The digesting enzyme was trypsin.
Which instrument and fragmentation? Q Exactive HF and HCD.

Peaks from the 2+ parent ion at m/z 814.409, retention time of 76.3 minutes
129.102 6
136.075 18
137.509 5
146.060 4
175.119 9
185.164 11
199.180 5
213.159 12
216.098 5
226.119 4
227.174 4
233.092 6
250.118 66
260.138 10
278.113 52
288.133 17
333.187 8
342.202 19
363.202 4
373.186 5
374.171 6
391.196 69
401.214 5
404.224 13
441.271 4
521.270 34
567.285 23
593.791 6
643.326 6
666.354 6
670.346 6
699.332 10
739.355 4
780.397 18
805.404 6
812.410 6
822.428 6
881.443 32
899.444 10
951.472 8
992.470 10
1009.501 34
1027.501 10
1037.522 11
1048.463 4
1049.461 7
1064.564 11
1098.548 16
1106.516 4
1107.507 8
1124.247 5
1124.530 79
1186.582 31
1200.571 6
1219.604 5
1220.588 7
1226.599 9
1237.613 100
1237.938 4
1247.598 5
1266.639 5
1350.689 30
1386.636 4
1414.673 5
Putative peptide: NYIIDQTNVYASAR
Conf.: very high
Monoisotopic mass: 1626.8002 Da
Matched intensity: 67%
Cleavages seen: 11 of 13
Measured neutral mass: 1626.803 Da
Residues whose order the peaks leave open: N1-Y2, S12-A13
Assigned peaks: 1237.61: y11, 1124.53: y10, 391.20: b3, 250.12: a2, 278.11: b2, 1009.50: y9, 881.44: y8, 1350.69: y12, 567.29: y5, 342.20: internal IID, 780.40: y7, 136.08: imm(Y), 404.22: y4, 992.47: y9-NH3, 175.12: y1, 333.19: y3, 1107.51: y10-NH3, 1220.59: y11-NH3, 666.35: y6, 374.17: b3-NH3, 805.40: p-H2O 2+, 1219.60: y11-H2O, 199.18: internal II-CO, 216.10: internal TN, 373.19: b3-H2O, 1106.52: y10-H2O, 363.20: a3, 227.17: internal II